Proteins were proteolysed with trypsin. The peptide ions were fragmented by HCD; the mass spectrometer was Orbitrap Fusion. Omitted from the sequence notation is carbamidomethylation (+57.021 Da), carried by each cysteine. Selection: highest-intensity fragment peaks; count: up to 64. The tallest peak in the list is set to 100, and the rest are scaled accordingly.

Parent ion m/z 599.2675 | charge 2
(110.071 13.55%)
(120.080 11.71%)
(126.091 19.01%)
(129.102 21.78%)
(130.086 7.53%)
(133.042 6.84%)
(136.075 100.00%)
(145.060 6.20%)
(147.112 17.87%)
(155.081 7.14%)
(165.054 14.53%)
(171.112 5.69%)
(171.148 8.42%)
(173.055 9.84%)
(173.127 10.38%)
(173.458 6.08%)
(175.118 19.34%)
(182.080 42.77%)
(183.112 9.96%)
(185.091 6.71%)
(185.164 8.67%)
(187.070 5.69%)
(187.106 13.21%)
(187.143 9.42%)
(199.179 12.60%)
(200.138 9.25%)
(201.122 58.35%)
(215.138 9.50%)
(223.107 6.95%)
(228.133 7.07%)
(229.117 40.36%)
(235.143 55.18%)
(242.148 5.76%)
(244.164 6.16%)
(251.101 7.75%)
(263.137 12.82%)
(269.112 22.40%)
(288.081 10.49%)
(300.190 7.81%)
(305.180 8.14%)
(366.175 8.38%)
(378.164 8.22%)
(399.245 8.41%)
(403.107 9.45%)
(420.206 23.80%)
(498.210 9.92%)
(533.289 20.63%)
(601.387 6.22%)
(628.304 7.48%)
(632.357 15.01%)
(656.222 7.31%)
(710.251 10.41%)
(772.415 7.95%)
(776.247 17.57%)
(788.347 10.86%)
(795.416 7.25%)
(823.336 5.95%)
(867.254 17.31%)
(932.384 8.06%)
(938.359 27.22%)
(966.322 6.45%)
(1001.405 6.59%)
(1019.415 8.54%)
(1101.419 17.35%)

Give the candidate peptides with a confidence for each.
1) DGDDYVIN(deam)GTK [very strong, 99%]

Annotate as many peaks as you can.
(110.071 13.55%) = ?
(120.080 11.71%) = ?
(126.091 19.01%) = ?
(129.102 21.78%) = y1-H2O+
(130.086 7.53%) = y1-NH3+
(133.042 6.84%) = ?
(136.075 100.00%) = immonium Y
(145.060 6.20%) = a2+
(147.112 17.87%) = y1+
(155.081 7.14%) = ?
(165.054 14.53%) = ?
(171.112 5.69%) = ?
(171.148 8.42%) = ?
(173.055 9.84%) = b2+
(173.127 10.38%) = ?
(173.458 6.08%) = ?
(175.118 19.34%) = ?
(182.080 42.77%) = ?
(183.112 9.96%) = ?
(185.091 6.71%) = ?
(185.164 8.67%) = ?
(187.070 5.69%) = ?
(187.106 13.21%) = ?
(187.143 9.42%) = ?
(199.179 12.60%) = ?
(200.138 9.25%) = ?
(201.122 58.35%) = ?
(215.138 9.50%) = ?
(223.107 6.95%) = ?
(228.133 7.07%) = ?
(229.117 40.36%) = ?
(235.143 55.18%) = ?
(242.148 5.76%) = ?
(244.164 6.16%) = ?
(251.101 7.75%) = ?
(263.137 12.82%) = ?
(269.112 22.40%) = ?
(288.081 10.49%) = b3+
(300.190 7.81%) = ?
(305.180 8.14%) = y3+
(366.175 8.38%) = ?
(378.164 8.22%) = internal DYV
(399.245 8.41%) = ?
(403.107 9.45%) = b4+
(420.206 23.80%) = y4+
(498.210 9.92%) = ?
(533.289 20.63%) = y5+
(601.387 6.22%) = ?
(628.304 7.48%) = ?
(632.357 15.01%) = y6+
(656.222 7.31%) = ?
(710.251 10.41%) = ?
(772.415 7.95%) = ?
(776.247 17.57%) = ?
(788.347 10.86%) = ?
(795.416 7.25%) = y7+
(823.336 5.95%) = ?
(867.254 17.31%) = ?
(932.384 8.06%) = ?
(938.359 27.22%) = ?
(966.322 6.45%) = ?
(1001.405 6.59%) = ?
(1019.415 8.54%) = ?
(1101.419 17.35%) = ?

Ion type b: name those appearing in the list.
b2, b3 and b4.

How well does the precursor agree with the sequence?
m/z calculated: 599.2671. Resulting error: +0.6 ppm.

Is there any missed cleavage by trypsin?
Zero missed sites.

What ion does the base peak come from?
The peak at m/z 136.075 is assigned to immonium Y, which represents the immonium ion of tyrosine.